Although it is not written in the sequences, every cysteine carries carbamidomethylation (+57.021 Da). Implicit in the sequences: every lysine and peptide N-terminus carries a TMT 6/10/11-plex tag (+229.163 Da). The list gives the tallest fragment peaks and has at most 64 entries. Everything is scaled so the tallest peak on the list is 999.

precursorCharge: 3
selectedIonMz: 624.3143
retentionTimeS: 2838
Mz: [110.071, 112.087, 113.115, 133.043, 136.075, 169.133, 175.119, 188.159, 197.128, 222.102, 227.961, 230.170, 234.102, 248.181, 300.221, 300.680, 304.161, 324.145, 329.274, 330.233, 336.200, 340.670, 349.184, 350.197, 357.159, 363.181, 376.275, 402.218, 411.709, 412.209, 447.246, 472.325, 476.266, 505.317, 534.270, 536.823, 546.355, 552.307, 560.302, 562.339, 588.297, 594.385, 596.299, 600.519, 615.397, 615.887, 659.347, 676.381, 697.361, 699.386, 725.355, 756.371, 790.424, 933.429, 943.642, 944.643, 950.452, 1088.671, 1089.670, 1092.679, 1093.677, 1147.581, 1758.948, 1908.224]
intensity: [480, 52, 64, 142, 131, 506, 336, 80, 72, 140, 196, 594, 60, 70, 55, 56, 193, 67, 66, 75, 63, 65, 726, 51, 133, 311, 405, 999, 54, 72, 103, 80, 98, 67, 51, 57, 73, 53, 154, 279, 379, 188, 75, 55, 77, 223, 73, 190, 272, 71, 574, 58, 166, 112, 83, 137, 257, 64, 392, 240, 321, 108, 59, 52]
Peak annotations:
110.07	H immonium
133.04	C(cam) immonium
230.17	cleaved tag
357.16	PVC internal
363.18	b4++
376.28	y1
402.22	b2
411.71	b5++
505.32	y2
560.30	a3
562.34	y3
588.30	b3
676.38	y4
697.36	a4
725.36	b4
790.42	y5
933.43	y6-NH3
950.45	y6
Putative peptide: GDWHPVCNNGEK
Confidence in the match: secure
Cleavages seen: 10 of 11
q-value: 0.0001
Source protein: Serine protease ndl (ndl, P98159)
Neutral mass: 1869.921 Da

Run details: The origin of the sample is Drosophila melanogaster. Sample details: material: embryos; time: 18-24 h after egg laying; extract: anti-HA immunoprecipitation; mixed conditions: BRWD3-HA IP and Oregon-R control IP, 3 replicates each. Protease: trypsin. Data were collected with HCD fragmentation on Orbitrap Fusion.